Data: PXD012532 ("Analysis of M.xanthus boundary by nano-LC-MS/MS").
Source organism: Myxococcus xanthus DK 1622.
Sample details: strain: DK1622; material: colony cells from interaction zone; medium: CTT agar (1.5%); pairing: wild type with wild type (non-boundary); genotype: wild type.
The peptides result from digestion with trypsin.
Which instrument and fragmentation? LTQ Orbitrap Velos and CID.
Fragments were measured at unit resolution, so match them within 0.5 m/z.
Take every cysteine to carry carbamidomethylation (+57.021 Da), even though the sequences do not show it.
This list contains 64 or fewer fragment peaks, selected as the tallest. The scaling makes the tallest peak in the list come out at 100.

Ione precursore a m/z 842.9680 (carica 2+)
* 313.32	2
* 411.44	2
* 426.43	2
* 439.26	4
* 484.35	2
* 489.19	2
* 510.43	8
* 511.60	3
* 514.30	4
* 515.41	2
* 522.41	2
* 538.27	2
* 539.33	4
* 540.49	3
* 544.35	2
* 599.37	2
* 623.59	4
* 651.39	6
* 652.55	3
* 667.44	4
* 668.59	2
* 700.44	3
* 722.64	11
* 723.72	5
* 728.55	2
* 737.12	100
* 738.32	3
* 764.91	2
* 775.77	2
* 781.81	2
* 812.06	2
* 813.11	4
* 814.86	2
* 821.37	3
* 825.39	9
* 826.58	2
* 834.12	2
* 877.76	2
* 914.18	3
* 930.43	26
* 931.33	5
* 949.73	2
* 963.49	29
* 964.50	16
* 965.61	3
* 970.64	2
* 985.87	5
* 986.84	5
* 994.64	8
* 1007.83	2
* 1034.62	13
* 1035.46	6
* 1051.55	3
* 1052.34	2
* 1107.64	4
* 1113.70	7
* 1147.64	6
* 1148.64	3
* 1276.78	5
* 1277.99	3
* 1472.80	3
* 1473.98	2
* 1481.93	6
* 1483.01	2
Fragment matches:
510.43 → a5
538.27 → b5
623.59 → a6
651.39 → b6
652.55 → b6 iso1
722.64 → b7
723.72 → b7 iso1
737.12 → y13(2+)
834.12 → precursor-H2O(2+)
930.43 → b9-H2O
931.33 → b9-H2O iso1
963.49 → y8
964.50 → y8 iso1
1034.62 → y9
1035.46 → y9 iso1
1147.64 → y10
1148.64 → y10 iso1
1276.78 → y11
1472.80 → y13
1473.98 → y13 iso1
1481.93 → b13
1483.01 → b13 iso1
Possible peptides:
* LVPVEIAPETFWVGK (confidence 0.99)
Elemental formula: C82H125N17O21
Error: -1.3 ppm
Bonds covered: 6 of 14
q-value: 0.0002
Source protein: Metallo-beta-lactamase family protein (MXAN_1578, Q1DBZ3)
Taxon: Myxococcus xanthus
Observed mass: 1683.921 Da
Residues the ladder does not order: L1-V2, P3-V4, P8-V13, G14-K15